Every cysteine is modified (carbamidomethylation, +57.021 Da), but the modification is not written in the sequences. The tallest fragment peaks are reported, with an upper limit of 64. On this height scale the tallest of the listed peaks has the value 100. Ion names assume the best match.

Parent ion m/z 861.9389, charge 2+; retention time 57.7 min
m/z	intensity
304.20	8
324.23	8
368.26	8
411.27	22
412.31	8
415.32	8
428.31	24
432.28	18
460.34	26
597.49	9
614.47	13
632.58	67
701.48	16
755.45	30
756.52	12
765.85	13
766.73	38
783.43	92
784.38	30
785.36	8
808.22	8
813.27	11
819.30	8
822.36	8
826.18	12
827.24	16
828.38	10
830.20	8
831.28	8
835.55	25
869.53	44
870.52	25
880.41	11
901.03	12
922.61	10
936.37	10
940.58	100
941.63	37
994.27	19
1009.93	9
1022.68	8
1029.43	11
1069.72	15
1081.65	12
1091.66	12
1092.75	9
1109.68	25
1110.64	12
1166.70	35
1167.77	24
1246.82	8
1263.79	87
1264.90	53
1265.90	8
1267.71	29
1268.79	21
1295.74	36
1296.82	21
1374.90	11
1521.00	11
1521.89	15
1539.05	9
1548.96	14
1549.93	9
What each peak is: y4 at 428.31, y5 at 614.47, y6 at 701.48, y8 at 869.53, y9 at 940.58, y10 at 1069.72, y11 at 1166.70, y12 at 1263.79, y12(2+) at 632.58, b3 at 460.34, b6 at 783.43, b9 at 1022.68, b10 at 1109.68, b11 at 1295.74, b14 at 1548.96, y4-NH3 at 411.27, y5-NH3 at 597.49, y9-H2O at 922.61, y12-NH3 at 1246.82, y14-NH3 at 1521.89, b10-H2O at 1091.66, a2 at 304.20, a3 at 432.28, a10 at 1081.65, a11 at 1267.71, a6 or y7-NH3 at 755.45, y4-NH3+i at 412.31, b6+i at 784.38, y8+i at 870.52, y9+i at 941.63, b10-H2O+i at 1092.75, b10+i at 1110.64, y11+i at 1167.77, y12+i at 1264.90, b11+i at 1296.82, b14+i at 1549.93
Peptide call: (fo)-RFQPPEAPASWPGVR (confidence 85%); something unlisted (confidence 15%)
Molecular formula: C79H115N23O21; Monoisotopic mass: 1721.8638 Da; Error: -0.3 ppm; Matched intensity: 74%; Cleavages seen: 9 of 14; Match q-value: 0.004; Neutral mass: 1721.863 Da

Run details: Organisms in this study: Mus musculus and Rattus norvegicus. Sample details: material: brain membrane fraction; treatment: affinity purification with anti-NLGN2; method: Orbitrap Elite, CID top10. Enzymatic digestion was performed using trypsin. MS2 resolution: low (0.5 m/z tolerance).